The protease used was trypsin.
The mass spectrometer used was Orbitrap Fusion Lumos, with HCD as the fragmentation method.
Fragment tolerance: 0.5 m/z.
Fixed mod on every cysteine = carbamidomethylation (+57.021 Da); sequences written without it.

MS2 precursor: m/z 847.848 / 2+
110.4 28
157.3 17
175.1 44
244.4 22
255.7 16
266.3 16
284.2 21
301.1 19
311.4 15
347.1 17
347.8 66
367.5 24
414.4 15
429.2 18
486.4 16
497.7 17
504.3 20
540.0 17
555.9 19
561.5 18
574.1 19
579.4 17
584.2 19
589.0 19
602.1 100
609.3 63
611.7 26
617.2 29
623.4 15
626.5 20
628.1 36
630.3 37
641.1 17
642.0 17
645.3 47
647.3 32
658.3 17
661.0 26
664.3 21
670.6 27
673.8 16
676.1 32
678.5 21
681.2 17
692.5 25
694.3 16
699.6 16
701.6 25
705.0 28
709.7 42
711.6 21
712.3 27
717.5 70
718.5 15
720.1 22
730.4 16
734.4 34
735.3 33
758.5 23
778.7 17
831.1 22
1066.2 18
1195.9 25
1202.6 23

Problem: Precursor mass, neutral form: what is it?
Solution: From (m/z − 1.00728) × 2 we get 1693.681 Da.

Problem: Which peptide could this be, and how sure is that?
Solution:
  SSSSGSHQDSATSEGDR	99%

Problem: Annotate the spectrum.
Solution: y1 or b2 (175.1); y3 (347.1); b7 (630.3); y12++ (645.3); y6 (664.3); y13++ (673.8); y14++ (717.5); y11 (1202.6)

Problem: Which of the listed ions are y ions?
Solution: y3, y6, y11, y12, y13 and y14.